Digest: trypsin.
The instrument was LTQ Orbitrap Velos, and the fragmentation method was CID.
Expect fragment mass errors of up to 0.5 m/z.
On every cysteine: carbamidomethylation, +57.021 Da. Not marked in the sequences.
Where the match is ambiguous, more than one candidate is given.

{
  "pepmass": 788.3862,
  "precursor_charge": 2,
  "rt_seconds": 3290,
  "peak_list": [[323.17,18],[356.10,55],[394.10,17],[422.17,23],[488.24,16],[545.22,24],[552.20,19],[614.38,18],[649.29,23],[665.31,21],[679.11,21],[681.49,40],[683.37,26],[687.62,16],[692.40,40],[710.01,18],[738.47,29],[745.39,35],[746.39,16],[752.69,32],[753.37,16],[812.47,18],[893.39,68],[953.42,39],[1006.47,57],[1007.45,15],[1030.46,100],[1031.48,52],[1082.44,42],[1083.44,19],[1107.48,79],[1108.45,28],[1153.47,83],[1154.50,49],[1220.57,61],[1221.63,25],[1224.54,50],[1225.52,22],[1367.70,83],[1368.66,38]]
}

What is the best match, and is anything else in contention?
AHFLTLEDESTGQK, probability 0.99

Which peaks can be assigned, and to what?
356.10,b3
545.22,y10-H2O++
552.20,b5-H2O
649.29,y6
665.31,b6-H2O
683.37,b6
812.47,b7
893.39,y8
1006.47,y9
1007.45,y9 isotope
1107.48,y10
1108.45,y10 isotope
1220.57,y11
1221.63,y11 isotope
1367.70,y12
1368.66,y12 isotope

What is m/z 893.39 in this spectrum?
m/z 893.39: y8, the last 8 residues (EDESTGQK), charge 1+.

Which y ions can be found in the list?
y6, y8, y9, y10, y11 and y12.